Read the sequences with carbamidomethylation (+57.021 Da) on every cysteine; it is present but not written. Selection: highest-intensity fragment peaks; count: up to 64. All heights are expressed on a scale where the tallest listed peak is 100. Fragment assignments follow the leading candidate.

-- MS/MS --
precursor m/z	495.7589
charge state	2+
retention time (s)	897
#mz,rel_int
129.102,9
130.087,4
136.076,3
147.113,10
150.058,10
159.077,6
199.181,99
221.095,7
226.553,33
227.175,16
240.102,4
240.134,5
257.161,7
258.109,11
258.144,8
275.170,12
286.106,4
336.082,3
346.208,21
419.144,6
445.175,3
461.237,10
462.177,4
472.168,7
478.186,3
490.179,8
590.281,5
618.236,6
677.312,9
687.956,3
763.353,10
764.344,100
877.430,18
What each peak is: y1-18 129.102, y1-17 130.087, y1 147.113, a2 199.181, b2 227.175, y2-18 257.161, y2-17 258.144, y2 275.170, y3 346.208, internal SSQ[+0.9840]D 419.144, y4 461.237, y5 590.281, y6 677.312, y7 764.344, y8 877.430
Putative peptide: IISSQ[+0.9840]DAQK
Estimated probability: 99%
Elemental formula: C41H71N11O17 | Bond coverage: 8 of 8 | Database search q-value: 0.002 | Precursor neutral mass: 989.503 Da

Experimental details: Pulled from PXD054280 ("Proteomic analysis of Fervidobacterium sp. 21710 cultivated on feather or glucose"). Conditions of this sample: organism: Fervidobacterium sp; strain: DSM 21710; genome: CP126500. Protease used: trypsin. Mass spectrometer: Orbitrap Exploris 480.